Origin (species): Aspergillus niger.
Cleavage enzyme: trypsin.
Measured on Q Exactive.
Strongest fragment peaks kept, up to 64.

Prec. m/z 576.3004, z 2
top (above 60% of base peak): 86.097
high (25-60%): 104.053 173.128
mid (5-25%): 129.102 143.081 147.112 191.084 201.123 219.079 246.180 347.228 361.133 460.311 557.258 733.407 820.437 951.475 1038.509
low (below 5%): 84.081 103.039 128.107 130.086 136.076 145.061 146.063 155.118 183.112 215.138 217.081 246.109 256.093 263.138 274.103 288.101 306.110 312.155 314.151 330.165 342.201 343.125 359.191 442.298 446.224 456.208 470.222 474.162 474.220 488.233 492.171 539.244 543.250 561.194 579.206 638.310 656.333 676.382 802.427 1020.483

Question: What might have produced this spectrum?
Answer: ISMSGTDITVK
Chance of being right: 99%

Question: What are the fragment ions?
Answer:
| m/z | ion |
|---|---|
| 84.081 | imm. K-17 |
| 86.097 | imm. L/I |
| 104.053 | imm. M |
| 129.102 | y_1-18 |
| 130.086 | y_1-17 |
| 145.061 | int SG |
| 147.112 | y_1 |
| 173.128 | a_2 |
| 183.112 | b_2-18 |
| 191.084 | int SM-28 |
| 201.123 | b_2 |
| 215.138 | int IT |
| 217.081 | int TD |
| 219.079 | int SM |
| 246.109 | int SGT |
| 246.180 | y_2 |
| 256.093 | int GTD-18 |
| 274.103 | int GTD |
| 288.101 | int SMS-18 |
| 306.110 | int SMS |
| 312.155 | int TDI-18 |
| 314.151 | b_3-18 |
| 330.165 | int TDI |
| 347.228 | y_3 |
| 361.133 | int SGTD |
| 442.298 | y_4-18 |
| 460.311 | y_4 |
| 676.382 | y_6 |
| 733.407 | y_7 |
| 802.427 | y_8-18 |
| 820.437 | y_8 |
| 951.475 | y_9 |
| 1038.509 | y_10 |

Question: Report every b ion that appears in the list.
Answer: b2.

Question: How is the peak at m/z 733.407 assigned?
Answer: mz=733.407; ion=y_7; description=the last 7 residues (GTDITVK), charge 1+

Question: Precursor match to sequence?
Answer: With a calculated m/z of 576.3025, the error comes to -3.6 ppm.